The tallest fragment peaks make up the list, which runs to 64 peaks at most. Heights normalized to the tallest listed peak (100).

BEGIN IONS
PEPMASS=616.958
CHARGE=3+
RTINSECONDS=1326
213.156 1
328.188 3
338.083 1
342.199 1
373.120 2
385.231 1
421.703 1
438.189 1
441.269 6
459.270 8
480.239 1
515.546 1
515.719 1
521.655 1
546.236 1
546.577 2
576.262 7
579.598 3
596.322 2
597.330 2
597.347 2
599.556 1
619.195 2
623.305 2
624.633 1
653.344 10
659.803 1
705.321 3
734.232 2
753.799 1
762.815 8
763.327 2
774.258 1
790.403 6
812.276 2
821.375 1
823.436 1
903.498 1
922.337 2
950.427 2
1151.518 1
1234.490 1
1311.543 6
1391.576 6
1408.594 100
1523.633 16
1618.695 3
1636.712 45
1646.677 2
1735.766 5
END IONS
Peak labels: 459.270 is y4, 596.322 is y5, 653.344 is y6, 790.403 is y7, 950.427 is y8, 1151.518 is y10, 576.262 is y10²⁺, 1311.543 is y11, 1408.594 is y12, 1523.633 is y13, 1636.712 is y14, 546.236 is y14³⁺, 1735.766 is y15, 213.156 is b2, 441.269 is b4, 1391.576 is y12-NH3, 753.799 is y13-NH3²⁺, 1618.695 is y14-H2O, 328.188 is VLD internal, 619.195 is PC[Carbamidomethyl]SNC[Carbamidomethyl] internal
Best candidate: LVLDPC[Carbamidomethyl]SNC[Carbamidomethyl]HGHGQVR
Confidence in the match: 99%
Modified residues: carbamidomethylation on C6 and carbamidomethylation on C9 | Bonds covered: 11 of 15 | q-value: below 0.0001 | From protein: Chaperone protein DnaJ (dnaJ, P22305) | Position in protein: 196-211 | Taxon: Caulobacter vibrioides | Precursor neutral mass: 1847.852 Da

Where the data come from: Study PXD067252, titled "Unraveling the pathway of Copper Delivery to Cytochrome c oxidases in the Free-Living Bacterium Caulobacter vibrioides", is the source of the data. organism=Caulobacter vibrioides NA1000. The protease used was trypsin. Data acquired on timsTOF Pro.